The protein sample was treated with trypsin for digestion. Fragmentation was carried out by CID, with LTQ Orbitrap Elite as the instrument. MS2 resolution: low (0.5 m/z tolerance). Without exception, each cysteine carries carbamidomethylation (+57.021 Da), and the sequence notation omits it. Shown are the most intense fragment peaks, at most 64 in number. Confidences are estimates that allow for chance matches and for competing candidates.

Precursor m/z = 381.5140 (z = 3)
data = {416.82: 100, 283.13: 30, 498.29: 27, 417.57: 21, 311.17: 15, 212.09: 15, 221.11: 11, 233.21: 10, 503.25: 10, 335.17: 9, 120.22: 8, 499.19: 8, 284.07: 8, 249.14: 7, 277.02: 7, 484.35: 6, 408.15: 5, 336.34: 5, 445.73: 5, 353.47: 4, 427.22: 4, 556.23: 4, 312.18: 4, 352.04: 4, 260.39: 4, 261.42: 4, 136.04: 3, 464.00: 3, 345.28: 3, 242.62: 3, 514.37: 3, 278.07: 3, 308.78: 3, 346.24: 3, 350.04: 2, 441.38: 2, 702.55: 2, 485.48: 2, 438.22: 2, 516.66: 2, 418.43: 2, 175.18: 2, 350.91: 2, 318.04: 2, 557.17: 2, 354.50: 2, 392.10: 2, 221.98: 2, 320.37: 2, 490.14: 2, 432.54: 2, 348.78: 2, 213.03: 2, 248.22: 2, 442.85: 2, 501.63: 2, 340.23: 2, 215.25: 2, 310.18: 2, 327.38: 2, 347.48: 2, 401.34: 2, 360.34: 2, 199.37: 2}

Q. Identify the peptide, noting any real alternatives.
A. {"FYYLDEHR": 0.99}

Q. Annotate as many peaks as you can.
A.
- y6++, 416.82
- a2+, 283.13
- y7++, 498.29
- b2+, 311.17
- y3++, 221.11
- y5++, 335.17
- imm(F), 120.22
- y4+, 556.23
- imm(Y), 136.04
- y1+, 175.18
- y4+ iso1, 557.17

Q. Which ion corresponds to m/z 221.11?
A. m/z 221.11 corresponds to y3++, i.e. the last 3 residues (EHR), charge 2+.